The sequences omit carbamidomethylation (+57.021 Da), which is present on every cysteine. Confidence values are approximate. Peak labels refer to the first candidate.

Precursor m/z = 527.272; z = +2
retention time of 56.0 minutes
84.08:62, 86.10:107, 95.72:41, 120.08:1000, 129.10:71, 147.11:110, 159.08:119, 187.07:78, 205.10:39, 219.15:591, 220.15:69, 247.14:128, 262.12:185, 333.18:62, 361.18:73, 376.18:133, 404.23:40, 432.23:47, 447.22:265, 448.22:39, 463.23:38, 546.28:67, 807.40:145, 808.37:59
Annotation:
y1	147.11
y3	376.18
y4	447.22
y5	546.28
y8	807.40
b2	247.14
b4	361.18
y1-H2O	129.10
a2	219.15
int(FG)	205.10
int(FGG)	262.12
imm K-NH3	84.08
imm F	120.08
a2+i	220.15
Candidate: VFGGFVANDK
Probability: 0.99
Mods: none; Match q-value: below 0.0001; Organism: Streptococcus pneumoniae; Order not fixed by the main ion series: V1-F2, N8-D9

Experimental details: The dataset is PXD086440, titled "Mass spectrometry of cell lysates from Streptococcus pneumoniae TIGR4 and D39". Organisms in this study: Streptococcus pneumoniae TIGR4 and Streptococcus pneumoniae D39. Sample details: strain: TIGR4; genotype: wild type; material: cell lysate; extract: size-exclusion fractions 4-5, >10 kDa, SDS-PAGE band. For digestion, trypsin was used. Spectra from Q Exactive HF.